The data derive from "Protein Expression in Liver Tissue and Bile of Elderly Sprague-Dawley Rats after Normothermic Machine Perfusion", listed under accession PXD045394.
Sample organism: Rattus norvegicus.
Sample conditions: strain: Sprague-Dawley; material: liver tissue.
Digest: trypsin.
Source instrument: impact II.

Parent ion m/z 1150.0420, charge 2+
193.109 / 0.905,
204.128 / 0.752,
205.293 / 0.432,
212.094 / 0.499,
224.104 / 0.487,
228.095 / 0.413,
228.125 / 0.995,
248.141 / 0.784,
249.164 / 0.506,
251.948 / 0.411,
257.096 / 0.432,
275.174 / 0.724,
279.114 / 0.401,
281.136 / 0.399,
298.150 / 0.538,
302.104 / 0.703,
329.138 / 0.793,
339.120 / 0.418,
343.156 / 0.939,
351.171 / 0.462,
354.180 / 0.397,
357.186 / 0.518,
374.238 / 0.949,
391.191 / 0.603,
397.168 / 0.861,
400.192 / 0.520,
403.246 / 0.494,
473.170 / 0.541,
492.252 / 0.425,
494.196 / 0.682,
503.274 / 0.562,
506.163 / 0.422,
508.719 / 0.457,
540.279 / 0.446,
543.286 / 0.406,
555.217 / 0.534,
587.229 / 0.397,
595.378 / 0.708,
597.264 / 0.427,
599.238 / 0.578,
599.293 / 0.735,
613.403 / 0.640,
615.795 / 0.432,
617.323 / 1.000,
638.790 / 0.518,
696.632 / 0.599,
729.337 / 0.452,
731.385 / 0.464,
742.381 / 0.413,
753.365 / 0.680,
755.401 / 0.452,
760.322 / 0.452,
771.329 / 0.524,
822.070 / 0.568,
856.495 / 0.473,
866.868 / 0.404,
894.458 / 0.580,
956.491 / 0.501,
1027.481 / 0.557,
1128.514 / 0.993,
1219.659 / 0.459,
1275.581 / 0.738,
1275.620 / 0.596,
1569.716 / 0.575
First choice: DGTTHSTSLDLFMYLNEVAGK
Assignment confidence: very likely
Modified residues: none
Error: -6.2 ppm
Matched intensity: 19%
Cleavages seen: 8 of 20
Protein's organism: Rattus norvegicus
Neutral mass: 2298.069 Da
Interpreted peaks: y3 +AGK = 275.17; y4 +V = 374.24; y5 +E = 503.27; y6 +N = 617.32; y16^2 = 894.46; b6 = 599.24; b11 = 1128.51; b12 +F = 1275.58; b5-18 = 494.20